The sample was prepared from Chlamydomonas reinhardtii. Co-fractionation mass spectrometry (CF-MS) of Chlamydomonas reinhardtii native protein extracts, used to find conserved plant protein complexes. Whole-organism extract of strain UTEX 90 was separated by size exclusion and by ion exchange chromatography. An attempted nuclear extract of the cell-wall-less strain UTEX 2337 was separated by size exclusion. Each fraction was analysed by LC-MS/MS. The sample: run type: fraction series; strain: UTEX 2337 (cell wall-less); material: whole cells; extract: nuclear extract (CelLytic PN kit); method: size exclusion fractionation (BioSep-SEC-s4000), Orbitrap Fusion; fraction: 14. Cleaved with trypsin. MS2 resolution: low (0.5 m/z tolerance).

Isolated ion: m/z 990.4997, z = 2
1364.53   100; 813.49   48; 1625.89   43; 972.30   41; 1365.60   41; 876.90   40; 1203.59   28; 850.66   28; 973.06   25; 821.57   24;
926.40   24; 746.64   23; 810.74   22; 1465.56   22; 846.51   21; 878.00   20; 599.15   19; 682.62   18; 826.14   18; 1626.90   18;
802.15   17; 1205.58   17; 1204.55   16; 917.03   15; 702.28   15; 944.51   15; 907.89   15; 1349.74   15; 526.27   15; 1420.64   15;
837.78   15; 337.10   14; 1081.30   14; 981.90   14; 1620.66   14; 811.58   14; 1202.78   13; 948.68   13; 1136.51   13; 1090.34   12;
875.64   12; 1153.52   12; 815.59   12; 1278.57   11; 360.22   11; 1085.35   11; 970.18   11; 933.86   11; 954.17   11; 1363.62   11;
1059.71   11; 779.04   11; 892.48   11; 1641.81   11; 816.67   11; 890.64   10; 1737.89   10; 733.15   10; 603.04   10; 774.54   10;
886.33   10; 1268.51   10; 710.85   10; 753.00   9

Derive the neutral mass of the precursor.
1978.985 Da, obtained as 2 × (m/z − 1.00728).

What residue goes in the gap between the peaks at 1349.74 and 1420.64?
The gap is 70.90, which matches alanine (A), residue mass 71.04.

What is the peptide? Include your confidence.
  KPEPAGPTEEEIAAAEAAAK 0.99

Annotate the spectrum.
b3-H2O: 337.10
y4: 360.22
y8: 702.28
y17 2+: 813.49
y9: 815.59
y10-H2O or y19 2+: 926.40
y10: 944.51
y12: 1202.78
b12: 1278.57
b13: 1349.74
b14: 1420.64
b16: 1620.66
y17: 1625.89
y17 isotope: 1626.90
y18-NH3: 1737.89

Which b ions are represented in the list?
b12, b13, b14 and b16.